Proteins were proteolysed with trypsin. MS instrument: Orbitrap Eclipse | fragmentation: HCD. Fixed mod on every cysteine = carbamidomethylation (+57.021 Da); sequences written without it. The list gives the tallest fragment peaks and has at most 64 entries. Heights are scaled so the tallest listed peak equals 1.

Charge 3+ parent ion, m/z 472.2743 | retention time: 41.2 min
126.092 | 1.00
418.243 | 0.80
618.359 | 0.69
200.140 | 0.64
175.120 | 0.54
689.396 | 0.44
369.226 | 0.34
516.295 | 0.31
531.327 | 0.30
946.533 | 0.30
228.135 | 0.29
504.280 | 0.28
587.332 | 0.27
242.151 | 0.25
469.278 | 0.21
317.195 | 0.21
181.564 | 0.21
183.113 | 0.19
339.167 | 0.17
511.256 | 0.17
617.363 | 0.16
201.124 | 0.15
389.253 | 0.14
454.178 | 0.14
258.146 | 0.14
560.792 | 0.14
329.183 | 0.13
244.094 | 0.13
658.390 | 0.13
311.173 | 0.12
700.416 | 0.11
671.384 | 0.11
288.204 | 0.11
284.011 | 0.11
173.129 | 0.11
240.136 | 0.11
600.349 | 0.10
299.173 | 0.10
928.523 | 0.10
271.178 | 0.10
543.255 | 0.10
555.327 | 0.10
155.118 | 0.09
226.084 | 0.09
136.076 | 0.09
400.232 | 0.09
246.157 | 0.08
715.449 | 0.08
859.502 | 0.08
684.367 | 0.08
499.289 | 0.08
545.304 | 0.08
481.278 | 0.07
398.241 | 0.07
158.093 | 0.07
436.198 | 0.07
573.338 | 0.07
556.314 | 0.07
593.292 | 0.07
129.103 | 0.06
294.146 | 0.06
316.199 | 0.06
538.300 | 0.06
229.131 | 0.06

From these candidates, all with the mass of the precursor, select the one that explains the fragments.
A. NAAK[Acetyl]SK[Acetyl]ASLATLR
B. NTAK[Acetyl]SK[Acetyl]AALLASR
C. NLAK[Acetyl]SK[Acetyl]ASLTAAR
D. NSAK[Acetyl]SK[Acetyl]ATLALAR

(C)
Totals of matched b and y ions: 4 for A, 2 for B, 14 for C and 3 for D.

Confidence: 90%
Fragment matches:
- 175.120: y1
- 246.157: y2
- 317.195: y3
- 418.243: y4
- 531.327: y5
- 618.359: y6
- 689.396: y7
- 859.502: y8
- 946.533: y9
- 228.135: b2
- 299.173: b3
- 469.278: b4
- 556.314: b5
- 499.289: b9^2
- 158.093: y1-NH3
- 229.131: y2-NH3
- 400.232: y4-H2O
- 600.349: y6-H2O
- 671.384: y7-H2O
- 928.523: y9-H2O
- 538.300: b5-H2O
- 200.140: a2
- 271.178: a3
- 173.129: SL-CO internal
- 183.113: SL-H2O internal
- 201.124: SL internal
- 240.136: K[Acetyl]S-H2O internal
- 242.151: AK[Acetyl] internal
- 258.146: K[Acetyl]S internal
- 311.173: AK[Acetyl]S-H2O internal
- 329.183: AK[Acetyl]S internal
- 126.092: immonium K(ac)-NH3